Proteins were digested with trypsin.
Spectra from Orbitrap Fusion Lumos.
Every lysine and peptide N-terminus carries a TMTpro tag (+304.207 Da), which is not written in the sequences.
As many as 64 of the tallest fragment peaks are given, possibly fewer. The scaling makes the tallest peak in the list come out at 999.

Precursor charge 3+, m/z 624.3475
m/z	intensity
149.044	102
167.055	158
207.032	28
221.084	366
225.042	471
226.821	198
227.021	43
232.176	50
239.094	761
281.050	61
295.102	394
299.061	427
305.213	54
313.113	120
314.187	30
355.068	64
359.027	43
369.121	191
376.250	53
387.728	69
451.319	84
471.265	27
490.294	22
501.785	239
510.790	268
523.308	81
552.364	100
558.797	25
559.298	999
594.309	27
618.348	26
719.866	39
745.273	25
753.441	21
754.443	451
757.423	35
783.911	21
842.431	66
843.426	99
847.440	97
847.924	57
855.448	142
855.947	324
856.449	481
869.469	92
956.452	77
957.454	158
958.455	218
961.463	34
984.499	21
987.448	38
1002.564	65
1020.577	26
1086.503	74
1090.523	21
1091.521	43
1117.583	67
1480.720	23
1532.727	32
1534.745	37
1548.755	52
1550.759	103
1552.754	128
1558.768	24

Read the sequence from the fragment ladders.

Given a precursor m/z of 624.3475 and a charge of 3+, the neutral mass equals 1870.021 Da.

The y ions, taken from the C-terminus, build up from water plus a proton (19.018):
y1 451.319: +432.301 = K(+304.21)
y2 552.364: +101.045 = T
y4 754.443: +202.079 = maybe A + M, or C + V, or T + T; order not shown
y5 869.469: +115.026 = possibly D
y6 984.499: +115.030 = D
Gap from the last y ion to MH+: 886.53 = a gap of unknown composition

b series from the N-terminal end, starting value H+ (1.007):
b1 376.250: +375.243 = A with the terminal +304.21
b2 490.294: +114.044 = N
b3 618.348: +128.054 = Q
b 1002.564: +384.216 = a gap of unknown composition
b 1117.583: +115.019 = possibly D

Across the two ladders, b 618.348 to the complement of y 984.499: 269.19 = maybe L/I + R; order not shown

These singly charged ions give only part of the sequence: ANQ[gap 269.19]D[gap 115.019][gap 202.079]TK.

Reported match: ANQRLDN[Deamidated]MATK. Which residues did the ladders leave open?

269.19: RL, 269.185 by calculation
115.019: N[Deamidated], 115.027 by calculation
202.079: MA, 202.078 by calculation
The whole peptide comes to 1870.023 Da, against 1870.021 measured.

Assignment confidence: confident, 99%
Interpreted peaks:
305.21 → whole tag
376.25 → b1
387.73 → b4²⁺
451.32 → y1
490.29 → b2
501.79 → b6²⁺
552.36 → y2
559.30 → b7²⁺
618.35 → b3
754.44 → y4
757.42 → b4-NH3
869.47 → y5
984.50 → y6
1002.56 → b6
1117.58 → b7